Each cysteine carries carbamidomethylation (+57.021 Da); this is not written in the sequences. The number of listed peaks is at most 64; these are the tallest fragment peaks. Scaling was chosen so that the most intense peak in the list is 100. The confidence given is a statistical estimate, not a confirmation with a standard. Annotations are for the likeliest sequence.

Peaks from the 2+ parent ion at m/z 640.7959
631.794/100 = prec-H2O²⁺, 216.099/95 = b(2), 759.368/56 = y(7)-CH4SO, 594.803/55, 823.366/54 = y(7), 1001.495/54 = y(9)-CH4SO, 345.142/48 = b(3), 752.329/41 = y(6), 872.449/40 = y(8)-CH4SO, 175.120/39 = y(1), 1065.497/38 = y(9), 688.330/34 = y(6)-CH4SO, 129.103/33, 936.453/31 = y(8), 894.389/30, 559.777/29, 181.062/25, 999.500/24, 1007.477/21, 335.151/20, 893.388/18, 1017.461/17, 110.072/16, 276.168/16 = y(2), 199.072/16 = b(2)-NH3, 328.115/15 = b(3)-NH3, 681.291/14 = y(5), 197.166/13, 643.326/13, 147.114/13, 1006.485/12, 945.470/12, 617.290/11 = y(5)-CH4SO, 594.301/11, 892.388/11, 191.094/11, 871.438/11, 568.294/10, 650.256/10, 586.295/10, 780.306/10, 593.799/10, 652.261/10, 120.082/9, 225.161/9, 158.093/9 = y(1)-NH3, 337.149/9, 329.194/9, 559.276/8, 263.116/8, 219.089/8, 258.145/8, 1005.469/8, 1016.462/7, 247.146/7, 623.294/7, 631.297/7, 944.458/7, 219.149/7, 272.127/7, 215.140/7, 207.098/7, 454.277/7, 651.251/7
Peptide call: SQELAAM(ox)EETR
How sure: 0.99
Matched intensity: 54%
Cleavages seen: 7 of 10
Source protein: Pleckstrin homology-like domain family B member 2 (PHLDB2, Q86SQ0)
Residues: 584-594

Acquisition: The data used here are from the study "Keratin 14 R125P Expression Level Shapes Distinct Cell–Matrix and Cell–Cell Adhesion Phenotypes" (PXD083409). This sample is of Homo sapiens origin. Experimental condition: material: integrin adhesion complexes from keratinocytes; time: 72 h culture; extract: DTBP-crosslinked integrin adhesion complex isolation, in-gel trypsin digestion. enzyme=trypsin. Spectrometer: Q Exactive HF.